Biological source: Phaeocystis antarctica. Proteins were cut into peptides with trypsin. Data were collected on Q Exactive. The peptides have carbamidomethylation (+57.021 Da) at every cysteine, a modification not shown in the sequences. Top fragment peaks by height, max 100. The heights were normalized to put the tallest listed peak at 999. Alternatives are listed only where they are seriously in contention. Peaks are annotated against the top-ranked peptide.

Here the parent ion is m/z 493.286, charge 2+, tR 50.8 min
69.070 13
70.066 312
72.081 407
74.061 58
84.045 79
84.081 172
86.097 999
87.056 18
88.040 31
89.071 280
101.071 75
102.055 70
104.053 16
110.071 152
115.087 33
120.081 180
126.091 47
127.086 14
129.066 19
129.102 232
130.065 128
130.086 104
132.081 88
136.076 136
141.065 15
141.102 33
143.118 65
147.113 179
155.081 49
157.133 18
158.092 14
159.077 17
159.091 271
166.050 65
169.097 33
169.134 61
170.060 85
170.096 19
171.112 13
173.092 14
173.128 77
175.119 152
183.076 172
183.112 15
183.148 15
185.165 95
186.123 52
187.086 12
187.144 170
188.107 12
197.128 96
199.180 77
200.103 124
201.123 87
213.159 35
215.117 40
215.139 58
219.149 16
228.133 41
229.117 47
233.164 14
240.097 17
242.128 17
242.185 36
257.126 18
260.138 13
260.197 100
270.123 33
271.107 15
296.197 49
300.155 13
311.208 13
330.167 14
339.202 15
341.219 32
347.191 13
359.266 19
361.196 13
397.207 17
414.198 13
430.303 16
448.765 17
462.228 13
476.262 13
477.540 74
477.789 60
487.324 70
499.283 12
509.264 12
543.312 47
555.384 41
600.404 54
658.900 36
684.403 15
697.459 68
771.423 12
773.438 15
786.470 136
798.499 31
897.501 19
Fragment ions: 147.113 y1 | 260.197 y2 | 430.303 y4 | 487.324 y5 | 600.404 y6 | 786.470 y8 | 200.103 b2 | 257.126 b3 | 129.102 y1-H2O | 130.086 y1-NH3 | 242.185 y2-H2O | 897.501 y9-NH3 | 448.765 y9-H2O(2+) | 183.076 b2-NH3 | 240.097 b3-NH3 | 228.133 internal-LGG | 300.155 internal-GEL | 341.219 internal-LGGL | 84.045 imm E-H2O | 84.081 imm K-NH3 | 86.097 imm L/I | 101.071 imm Q | 102.055 imm E
Rank 1: AQGELGGLLK
Certainty: 0.99
Mods: none
Monoisotopic mass: 984.5604 Da
Matched intensity: 38%
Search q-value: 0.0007
Protein: cytochrome-b5 reductase (PANT1444_LOCUS10123, A0A7S0EMP4)
Measured neutral mass: 984.557 Da
Stretches of unproven order: A1-Q2, G7-L8